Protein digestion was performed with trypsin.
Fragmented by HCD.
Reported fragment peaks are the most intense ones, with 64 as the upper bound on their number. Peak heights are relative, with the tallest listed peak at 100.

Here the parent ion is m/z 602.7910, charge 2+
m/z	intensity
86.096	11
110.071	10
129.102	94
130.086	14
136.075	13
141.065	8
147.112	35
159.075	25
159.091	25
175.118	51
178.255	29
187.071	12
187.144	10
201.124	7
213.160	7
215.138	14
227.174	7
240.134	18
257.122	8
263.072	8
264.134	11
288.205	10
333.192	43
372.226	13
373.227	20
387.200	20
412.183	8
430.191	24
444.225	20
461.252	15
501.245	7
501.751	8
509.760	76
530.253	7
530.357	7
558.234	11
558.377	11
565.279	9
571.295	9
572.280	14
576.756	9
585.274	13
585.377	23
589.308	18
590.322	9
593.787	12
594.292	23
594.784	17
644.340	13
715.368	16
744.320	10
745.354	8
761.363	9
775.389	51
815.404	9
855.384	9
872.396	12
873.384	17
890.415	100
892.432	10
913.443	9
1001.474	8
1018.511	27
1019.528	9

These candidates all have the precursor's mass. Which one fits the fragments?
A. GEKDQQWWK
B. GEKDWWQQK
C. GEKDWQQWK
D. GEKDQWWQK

C, GEKDWQQWK. Ion types: b and y; matched: 9 for A, 8 for B, 12 for C and 9 for D.

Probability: 99%
Identified fragments: 129.102 y1-18, 130.086 y1-17, 147.112 y1, 159.075 a2, 159.091 Imm-W, 187.071 b2, 257.122 int. QQ, 333.192 y2, 412.183 b4-18, 430.191 b4, 444.225 y3-17, 461.252 y3, 501.245 y7-17^2, 501.751 y7-17^2+i, 509.760 y7^2, 558.234 int. DWQQ, 565.279 y8-18^2, 571.295 y4-18, 572.280 y4-17, 589.308 y4, 593.787 precursor-18^2, 744.320 b6, 775.389 y5, 872.396 b7, 873.384 y6-17, 890.415 y6, 1001.474 y7-17, 1018.511 y7